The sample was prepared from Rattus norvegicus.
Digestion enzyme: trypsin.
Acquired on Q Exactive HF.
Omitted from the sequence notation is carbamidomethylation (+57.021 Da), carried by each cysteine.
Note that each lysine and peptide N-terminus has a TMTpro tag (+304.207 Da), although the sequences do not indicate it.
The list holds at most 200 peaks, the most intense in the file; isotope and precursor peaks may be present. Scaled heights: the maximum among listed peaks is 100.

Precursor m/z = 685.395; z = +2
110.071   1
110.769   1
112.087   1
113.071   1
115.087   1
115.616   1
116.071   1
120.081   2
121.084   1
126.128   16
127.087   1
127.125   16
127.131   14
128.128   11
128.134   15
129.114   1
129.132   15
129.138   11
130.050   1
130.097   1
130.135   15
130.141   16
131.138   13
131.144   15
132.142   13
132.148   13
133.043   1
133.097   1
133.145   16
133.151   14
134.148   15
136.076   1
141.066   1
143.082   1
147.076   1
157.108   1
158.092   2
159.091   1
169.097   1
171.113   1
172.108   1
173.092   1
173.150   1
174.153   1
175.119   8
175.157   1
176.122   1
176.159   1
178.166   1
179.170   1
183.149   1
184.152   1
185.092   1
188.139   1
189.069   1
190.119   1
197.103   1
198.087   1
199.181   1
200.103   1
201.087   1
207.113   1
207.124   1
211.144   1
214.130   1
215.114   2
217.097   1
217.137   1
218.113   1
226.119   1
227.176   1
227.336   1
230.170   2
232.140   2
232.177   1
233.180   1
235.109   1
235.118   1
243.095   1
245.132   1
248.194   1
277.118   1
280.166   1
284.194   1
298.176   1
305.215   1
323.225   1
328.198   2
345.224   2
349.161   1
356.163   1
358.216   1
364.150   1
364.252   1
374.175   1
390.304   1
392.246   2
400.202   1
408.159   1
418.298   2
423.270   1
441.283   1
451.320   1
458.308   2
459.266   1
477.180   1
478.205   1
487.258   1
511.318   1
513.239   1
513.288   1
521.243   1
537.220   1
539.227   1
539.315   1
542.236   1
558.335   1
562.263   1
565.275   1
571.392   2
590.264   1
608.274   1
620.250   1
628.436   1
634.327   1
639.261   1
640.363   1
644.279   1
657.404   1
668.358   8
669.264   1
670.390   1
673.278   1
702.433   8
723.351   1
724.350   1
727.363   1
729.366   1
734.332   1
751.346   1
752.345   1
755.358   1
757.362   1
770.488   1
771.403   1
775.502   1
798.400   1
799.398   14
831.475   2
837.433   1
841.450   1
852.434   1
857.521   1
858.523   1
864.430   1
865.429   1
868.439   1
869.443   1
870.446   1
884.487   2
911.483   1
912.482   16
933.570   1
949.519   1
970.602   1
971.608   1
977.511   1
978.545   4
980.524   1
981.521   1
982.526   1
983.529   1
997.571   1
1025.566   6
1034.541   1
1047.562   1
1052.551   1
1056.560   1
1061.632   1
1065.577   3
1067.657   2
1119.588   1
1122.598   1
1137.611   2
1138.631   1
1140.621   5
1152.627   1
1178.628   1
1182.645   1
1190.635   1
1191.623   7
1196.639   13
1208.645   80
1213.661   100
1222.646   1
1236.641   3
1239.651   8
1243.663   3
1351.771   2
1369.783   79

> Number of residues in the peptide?
A total of 9 residues.

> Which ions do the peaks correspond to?
precursor 1369.783
reporter ion 127.125
reporter ion 133.145
reporter ion 130.141
b5 912.482
reporter ion 126.128
reporter ion 130.135
reporter ion 128.134
reporter ion 134.148
reporter ion 129.132
reporter ion 131.144
reporter ion 133.151
reporter ion 127.131
b4 799.398
reporter ion 132.148
reporter ion 131.138
reporter ion 132.142
reporter ion 129.138
reporter ion 128.128
y6 702.433
y1 175.119
b3 668.358
b6 1025.566
y8 978.545
y1-NH3 158.092
y2 232.140
y3 345.224
y2-NH3 215.114
y3-NH3 328.198
y7 831.475
b1 392.246
immonium F 120.081
y4 458.308
a5 884.487
y5 571.392
immonium R-NH3 112.087
tag ion 305.215
b2 539.315
int FEM 408.159
a4 771.403
int FEML 521.243
a3 640.363
y1-H2O 157.108
a6 997.571
a1 364.252
int MLI 358.216
y4-NH3 441.283
int EML 374.175
a2 511.318
int EMLI 487.258
int EML-H2O 356.163
immonium R 129.114
immonium F 13C 121.084
y1 13C 176.122
y2-H2O 214.130

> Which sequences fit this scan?
SFEMLILGR
Chance of being right: 99%
Lower-ranked matches: none

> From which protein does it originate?
Solute carrier family 2, facilitated glucose transporter member 1 (Slc2a1, P11167), residues 118 to 126.

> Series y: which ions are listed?
y1, y2, y3, y4, y5, y6, y7 and y8.